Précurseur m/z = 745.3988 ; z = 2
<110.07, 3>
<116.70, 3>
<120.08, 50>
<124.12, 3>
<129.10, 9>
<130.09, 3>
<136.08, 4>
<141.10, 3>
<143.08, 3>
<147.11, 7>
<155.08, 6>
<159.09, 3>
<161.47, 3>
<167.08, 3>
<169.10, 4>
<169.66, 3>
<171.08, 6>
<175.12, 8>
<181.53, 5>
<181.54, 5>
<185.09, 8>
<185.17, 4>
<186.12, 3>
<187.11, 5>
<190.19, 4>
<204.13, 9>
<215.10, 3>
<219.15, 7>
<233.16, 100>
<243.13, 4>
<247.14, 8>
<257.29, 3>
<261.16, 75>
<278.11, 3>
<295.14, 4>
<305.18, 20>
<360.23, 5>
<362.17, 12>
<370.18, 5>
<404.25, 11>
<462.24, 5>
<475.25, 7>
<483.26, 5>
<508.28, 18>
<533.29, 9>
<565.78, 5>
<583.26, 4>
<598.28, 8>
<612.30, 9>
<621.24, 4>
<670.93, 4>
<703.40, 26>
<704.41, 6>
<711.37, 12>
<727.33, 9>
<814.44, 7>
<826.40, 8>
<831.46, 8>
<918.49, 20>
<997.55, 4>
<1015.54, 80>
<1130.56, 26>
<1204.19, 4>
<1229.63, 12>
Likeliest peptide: LFVDPSQGLEVTGK
Confidence in the match: 99%
Mods: none
Molecular formula: C67H108N16O22
Calculated mass: 1488.7824 Da
Mass error: +0.4 ppm
Protein match: Inter alpha-trypsin inhibitor, heavy chain 4 (Itih4, A6X935)
Protein positions: 773-786
Species: Mus musculus
Stretches of unproven order: L1-F2, G8-L9
Assignments:
120.08 imm F
129.10 y1-18
130.09 y1-17
147.11 y1
167.08 internal-PS-18
185.09 internal-PS
186.12 y2-18
187.11 y2-17
204.13 y2
215.10 internal-VD
219.15 internal-FV-28
233.16 a2
243.13 internal-LE
247.14 internal-FV
261.16 b2
305.18 y3
360.23 b3
362.17 internal-FVD
404.25 y4
475.25 b4
508.28 y10^2+
533.29 y5
565.78 y11^2+
612.30 internal-PSQGLE
703.40 y7
814.44 y8-17
826.40 b8-18
831.46 y8
918.49 y9
1015.54 y10
1130.56 y11
1229.63 y12

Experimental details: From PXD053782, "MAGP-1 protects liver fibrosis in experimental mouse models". Sampled organism(s): Mus musculus. Recorded for this sample: material: liver extracellular matrix scaffold; genotype: wild type (Mfap2+/+ littermate); treatment: carbon tetrachloride (CCl4) injection; time: 8 weeks of CCl4; extract: decellularized insoluble matrix, in-solution digest. Proteolysis: trypsin. Precursors were fragmented using HCD; instrument: LTQ Orbitrap Elite.